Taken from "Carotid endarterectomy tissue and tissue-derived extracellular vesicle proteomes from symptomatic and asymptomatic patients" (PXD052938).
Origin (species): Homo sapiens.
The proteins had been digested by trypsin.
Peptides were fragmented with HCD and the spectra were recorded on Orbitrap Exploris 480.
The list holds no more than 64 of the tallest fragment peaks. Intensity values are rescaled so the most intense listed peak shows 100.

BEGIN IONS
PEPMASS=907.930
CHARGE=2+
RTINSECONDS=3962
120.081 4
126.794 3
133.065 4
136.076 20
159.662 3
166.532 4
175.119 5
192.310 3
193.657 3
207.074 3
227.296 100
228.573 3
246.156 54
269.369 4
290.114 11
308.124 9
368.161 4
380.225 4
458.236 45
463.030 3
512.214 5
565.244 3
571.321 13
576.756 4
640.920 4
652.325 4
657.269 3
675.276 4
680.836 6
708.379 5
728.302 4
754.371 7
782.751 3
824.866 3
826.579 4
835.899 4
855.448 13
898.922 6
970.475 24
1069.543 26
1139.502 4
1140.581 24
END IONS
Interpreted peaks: y1 +R (175.119); y2 +A (246.156); y4 +PD (458.236); y5 +I (571.321); y6 +H (708.379); y7 +F (855.448); y8 +D (970.475); y9 +V (1069.543); y10 +A (1140.581); y11(2+) +Y (652.325); y12(2+) +G (680.836); y13(2+) +F (754.371); y14(2+) +Y (835.899); b3 +GSY (308.124); b5 +FG (512.214); b6 +Y (675.276); b3-H2O (290.114); b6-H2O (657.269); b7-H2O (728.302); prec-H2O(2+) (898.922); int YFG (368.161); imm. F (120.081); imm. Y (136.076)
Likeliest peptide: GSYFGYAVDFHIPDAR - very strong
Modifications: none
Formula: C85H115N21O24
Calculated mass: 1813.8424 Da
Explained intensity: 65%
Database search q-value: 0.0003
Protein match: Integrin alpha-8 (ITGA8, P53708)
Protein positions: 54-69
Species: Homo sapiens
Stretches of unproven order: G1-S2, P13-D14